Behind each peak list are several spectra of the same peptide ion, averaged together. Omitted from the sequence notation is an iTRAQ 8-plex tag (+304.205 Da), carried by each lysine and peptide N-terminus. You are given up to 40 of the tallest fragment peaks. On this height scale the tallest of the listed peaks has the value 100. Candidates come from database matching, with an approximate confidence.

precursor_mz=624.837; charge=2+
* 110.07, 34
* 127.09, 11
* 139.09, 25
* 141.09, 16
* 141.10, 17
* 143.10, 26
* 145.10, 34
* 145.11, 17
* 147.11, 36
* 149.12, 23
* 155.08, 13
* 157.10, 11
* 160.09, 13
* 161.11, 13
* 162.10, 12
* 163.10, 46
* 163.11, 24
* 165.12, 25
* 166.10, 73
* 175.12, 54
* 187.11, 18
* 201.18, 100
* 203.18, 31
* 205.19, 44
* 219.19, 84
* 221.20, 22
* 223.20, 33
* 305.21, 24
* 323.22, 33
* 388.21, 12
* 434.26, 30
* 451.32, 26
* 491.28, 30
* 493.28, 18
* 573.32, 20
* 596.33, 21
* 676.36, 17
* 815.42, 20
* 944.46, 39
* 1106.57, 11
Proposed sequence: ENQPAMVR
Posterior probability: 90%
Modifications: only the fixed ones; Intensity explained: 14%; Backbone bonds with an ion: 3 of 7
Peak annotations: 175.12 [y1], 305.21 [cleaved tag], 434.26 [b1], 573.32 [y5], 676.36 [b3], 815.42 [y7]

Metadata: The biological source of the sample is Escherichia coli. Precursors were fragmented using HCD.